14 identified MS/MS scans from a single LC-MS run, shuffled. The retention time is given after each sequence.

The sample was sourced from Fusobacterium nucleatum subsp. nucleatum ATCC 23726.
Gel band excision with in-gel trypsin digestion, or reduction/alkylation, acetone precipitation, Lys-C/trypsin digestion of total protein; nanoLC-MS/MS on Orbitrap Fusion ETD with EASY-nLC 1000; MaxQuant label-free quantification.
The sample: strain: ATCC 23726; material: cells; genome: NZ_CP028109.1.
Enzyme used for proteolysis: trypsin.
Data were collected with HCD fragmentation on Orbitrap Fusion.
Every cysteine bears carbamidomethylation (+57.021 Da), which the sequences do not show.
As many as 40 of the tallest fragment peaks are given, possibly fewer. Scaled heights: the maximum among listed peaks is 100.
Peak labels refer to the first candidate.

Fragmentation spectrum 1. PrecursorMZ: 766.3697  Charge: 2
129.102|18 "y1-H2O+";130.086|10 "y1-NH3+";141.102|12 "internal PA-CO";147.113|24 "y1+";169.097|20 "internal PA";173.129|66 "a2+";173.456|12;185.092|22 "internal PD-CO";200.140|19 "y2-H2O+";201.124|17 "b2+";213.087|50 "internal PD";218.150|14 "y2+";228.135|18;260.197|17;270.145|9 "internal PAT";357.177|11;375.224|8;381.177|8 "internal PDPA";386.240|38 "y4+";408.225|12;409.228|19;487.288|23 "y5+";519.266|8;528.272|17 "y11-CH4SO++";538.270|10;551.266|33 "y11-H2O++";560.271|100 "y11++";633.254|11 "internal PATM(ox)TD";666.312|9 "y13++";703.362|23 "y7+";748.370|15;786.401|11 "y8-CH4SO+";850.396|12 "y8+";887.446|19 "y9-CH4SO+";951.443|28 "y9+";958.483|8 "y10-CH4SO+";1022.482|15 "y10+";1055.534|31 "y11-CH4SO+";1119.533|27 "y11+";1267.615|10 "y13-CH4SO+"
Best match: TVPDPATM(ox)TDTPAAK (99%)
Elution time: 47.2 minutes

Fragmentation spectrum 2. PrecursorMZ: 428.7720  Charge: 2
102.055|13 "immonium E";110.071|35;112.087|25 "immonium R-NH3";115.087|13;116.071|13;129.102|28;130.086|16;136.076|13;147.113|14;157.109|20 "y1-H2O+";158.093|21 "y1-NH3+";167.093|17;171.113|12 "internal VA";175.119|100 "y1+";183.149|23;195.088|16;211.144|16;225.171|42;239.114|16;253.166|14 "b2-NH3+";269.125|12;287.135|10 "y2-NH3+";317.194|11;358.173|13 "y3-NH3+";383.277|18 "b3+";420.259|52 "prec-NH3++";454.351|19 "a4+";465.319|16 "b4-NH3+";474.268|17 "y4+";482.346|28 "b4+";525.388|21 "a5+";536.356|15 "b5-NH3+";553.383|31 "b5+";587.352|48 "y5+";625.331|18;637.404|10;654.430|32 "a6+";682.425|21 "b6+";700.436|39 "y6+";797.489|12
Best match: RILVAER (99%)
Elution time: 38.5 minutes

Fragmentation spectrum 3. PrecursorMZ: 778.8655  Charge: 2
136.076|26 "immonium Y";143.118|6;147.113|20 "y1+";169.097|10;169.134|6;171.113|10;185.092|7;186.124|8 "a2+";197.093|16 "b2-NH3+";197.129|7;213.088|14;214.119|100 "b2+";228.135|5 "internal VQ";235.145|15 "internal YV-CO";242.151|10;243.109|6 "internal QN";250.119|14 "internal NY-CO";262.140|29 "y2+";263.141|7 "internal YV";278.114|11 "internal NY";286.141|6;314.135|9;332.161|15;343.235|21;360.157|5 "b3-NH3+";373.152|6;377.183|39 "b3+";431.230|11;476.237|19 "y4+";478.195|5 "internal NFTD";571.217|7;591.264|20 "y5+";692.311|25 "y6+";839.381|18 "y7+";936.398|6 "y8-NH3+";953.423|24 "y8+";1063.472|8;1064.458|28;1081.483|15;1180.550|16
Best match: VNYVQNFTDVDDK (99%)
Elution time: 75.4 minutes

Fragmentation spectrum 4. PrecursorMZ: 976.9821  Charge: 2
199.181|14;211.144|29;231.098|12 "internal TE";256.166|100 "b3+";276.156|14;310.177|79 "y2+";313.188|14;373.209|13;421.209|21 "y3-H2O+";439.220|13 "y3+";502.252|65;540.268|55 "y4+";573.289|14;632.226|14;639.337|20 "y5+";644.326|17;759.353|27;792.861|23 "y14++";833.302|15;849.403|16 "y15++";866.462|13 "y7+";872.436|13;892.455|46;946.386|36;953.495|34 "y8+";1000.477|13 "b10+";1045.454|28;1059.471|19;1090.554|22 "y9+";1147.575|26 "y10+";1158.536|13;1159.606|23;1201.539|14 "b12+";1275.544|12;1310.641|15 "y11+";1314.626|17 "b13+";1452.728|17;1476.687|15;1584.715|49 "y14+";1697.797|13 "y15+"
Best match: AAIIGGCYGHSNLVTEYK (99%)
Elution time: 71.3 minutes

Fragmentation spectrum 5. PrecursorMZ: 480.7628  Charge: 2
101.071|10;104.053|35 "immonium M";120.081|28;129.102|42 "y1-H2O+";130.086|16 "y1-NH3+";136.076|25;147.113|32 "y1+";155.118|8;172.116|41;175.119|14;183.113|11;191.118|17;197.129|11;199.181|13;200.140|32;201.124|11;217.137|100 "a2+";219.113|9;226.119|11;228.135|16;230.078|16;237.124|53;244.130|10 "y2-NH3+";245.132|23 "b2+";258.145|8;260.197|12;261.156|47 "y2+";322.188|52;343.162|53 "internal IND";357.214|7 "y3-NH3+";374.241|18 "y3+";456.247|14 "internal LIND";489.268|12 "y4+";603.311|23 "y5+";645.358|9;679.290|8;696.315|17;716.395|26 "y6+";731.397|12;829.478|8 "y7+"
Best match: MLINDINK (99%)
Elution time: 63.2 minutes

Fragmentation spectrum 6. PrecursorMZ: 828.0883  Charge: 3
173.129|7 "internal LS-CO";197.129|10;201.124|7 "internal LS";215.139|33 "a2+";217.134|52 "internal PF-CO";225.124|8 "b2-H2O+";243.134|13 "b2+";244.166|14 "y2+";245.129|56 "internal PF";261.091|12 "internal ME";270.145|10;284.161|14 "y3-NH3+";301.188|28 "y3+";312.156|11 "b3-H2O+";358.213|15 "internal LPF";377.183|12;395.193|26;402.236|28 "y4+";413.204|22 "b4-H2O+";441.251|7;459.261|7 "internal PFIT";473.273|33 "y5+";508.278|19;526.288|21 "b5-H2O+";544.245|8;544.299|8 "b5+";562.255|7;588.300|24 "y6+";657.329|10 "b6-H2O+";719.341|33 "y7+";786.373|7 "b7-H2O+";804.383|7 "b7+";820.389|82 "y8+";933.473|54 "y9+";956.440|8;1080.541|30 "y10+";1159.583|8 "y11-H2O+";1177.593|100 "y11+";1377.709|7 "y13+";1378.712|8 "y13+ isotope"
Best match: ELSTLMETSISLPFITMDATGPK (99%)
Elution time: 131.6 minutes

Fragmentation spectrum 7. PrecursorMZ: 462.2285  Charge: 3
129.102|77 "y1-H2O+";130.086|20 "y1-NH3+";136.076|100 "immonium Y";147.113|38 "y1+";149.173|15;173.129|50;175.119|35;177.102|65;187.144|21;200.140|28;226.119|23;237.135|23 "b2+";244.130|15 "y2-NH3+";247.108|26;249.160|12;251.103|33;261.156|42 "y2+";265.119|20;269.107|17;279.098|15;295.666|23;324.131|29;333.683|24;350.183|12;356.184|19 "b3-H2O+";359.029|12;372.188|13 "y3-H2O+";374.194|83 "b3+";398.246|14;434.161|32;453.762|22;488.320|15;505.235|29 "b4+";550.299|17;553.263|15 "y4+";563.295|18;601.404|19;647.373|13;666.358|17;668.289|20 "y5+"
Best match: VHHMIVDYENK (99%)
Elution time: 45.5 minutes

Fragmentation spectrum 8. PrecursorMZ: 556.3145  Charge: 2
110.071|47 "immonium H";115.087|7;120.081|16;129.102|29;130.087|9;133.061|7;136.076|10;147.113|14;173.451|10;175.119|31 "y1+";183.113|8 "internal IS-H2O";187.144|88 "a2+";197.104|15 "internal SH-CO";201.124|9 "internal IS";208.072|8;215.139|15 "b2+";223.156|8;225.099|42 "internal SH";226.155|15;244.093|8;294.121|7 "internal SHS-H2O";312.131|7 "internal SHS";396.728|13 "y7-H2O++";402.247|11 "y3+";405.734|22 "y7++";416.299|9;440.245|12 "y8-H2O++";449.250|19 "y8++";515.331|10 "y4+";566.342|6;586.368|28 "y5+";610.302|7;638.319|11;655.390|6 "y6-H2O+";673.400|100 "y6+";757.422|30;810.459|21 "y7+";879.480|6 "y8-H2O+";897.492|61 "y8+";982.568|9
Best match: TISHSALNIR (99%)
Elution time: 49.2 minutes

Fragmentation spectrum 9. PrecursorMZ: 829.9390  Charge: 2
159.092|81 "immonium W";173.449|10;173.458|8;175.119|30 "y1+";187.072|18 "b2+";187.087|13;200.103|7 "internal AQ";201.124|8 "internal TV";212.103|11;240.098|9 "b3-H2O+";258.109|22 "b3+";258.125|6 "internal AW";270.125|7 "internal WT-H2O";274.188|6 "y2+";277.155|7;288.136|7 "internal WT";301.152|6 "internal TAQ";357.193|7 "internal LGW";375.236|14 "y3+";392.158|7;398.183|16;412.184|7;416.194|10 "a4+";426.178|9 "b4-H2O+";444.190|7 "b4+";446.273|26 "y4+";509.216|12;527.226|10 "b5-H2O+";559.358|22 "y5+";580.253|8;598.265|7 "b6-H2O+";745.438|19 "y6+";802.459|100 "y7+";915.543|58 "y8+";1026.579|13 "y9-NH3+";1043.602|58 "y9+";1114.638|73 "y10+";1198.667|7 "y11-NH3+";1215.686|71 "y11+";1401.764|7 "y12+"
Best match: EGAWTAQLGWIATVR (99%)
Elution time: 117.8 minutes

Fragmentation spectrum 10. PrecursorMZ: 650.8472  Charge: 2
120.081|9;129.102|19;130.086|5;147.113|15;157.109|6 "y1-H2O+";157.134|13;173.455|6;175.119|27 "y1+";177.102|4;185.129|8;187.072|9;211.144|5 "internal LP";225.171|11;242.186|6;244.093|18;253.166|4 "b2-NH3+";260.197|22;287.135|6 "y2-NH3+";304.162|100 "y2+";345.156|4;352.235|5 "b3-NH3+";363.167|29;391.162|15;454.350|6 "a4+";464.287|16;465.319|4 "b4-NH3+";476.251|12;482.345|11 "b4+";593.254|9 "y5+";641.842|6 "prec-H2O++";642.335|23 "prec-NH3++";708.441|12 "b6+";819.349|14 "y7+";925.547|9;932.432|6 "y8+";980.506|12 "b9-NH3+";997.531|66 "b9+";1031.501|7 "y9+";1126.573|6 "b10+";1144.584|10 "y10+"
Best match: RIVLPESSDER (99%)
Elution time: 51.6 minutes

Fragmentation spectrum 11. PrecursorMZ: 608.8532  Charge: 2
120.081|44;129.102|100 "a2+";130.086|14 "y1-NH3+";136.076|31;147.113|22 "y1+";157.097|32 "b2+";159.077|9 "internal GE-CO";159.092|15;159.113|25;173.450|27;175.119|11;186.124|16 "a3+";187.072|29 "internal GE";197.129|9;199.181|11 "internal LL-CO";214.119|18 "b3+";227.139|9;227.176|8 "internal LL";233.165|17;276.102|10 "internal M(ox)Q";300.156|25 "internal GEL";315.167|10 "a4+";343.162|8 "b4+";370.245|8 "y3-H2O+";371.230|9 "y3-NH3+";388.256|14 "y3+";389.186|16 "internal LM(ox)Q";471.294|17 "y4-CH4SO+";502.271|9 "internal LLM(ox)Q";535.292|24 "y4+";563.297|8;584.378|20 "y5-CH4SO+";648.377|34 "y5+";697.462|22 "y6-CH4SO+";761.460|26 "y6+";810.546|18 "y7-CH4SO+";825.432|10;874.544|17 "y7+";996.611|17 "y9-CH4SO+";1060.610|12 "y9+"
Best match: GVGELLLM(ox)QIK (99%)
Elution time: 101.0 minutes

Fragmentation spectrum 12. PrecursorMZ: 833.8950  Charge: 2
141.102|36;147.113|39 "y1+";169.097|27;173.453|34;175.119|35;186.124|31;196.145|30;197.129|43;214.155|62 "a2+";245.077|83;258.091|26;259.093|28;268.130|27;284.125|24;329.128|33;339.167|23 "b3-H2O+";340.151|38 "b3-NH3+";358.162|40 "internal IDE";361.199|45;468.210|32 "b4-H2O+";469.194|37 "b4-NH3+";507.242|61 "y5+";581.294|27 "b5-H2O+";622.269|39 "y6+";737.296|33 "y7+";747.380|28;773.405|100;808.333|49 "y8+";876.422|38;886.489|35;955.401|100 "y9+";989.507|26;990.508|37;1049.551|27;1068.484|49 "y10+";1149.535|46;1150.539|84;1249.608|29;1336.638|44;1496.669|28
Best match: QIDELIFADDGSSEK (99%)
Further peaks fit a co-eluting peptide: APCSVCIETGVEWR, charge 2, m/z 832.38; its peaks: 169.097: b2+, 175.119: y1+, 329.128: b3+, 361.199: y2+, 747.380: y6+, 876.422: y7+, 989.507: y8+, 1149.535: y9+
Elution time: 87.4 minutes

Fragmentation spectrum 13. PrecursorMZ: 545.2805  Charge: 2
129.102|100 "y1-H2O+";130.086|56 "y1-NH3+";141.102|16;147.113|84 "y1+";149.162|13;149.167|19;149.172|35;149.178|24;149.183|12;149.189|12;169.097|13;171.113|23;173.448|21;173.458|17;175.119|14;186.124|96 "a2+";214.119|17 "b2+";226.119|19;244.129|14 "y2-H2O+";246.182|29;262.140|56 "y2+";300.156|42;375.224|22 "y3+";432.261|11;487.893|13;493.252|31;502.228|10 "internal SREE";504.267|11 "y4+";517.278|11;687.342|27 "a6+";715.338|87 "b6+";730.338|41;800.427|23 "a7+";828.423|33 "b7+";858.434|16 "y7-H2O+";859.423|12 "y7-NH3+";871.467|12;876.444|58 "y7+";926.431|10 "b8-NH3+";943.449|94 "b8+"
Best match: NVSREELDK (99%)
Elution time: 31.2 minutes

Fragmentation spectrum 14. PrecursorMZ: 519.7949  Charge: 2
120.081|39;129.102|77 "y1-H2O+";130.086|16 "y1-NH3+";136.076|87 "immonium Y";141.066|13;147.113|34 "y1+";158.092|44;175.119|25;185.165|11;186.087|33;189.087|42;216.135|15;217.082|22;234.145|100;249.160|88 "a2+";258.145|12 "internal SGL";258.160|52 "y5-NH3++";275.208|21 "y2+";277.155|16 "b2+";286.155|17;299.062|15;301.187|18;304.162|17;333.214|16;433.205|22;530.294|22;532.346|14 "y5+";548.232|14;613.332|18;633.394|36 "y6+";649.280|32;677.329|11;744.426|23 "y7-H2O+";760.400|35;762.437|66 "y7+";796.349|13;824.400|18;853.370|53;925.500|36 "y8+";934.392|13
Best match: LYETSGLKK (99%)
Further peaks fit a co-eluting peptide: SEFM(ox)TQGPK, charge 2, m/z 520.74; its peaks: 217.082: b2+, 301.187: y3+, 530.294: y5+, 677.329: y6+, 824.400: y7+
Elution time: 38.9 minutes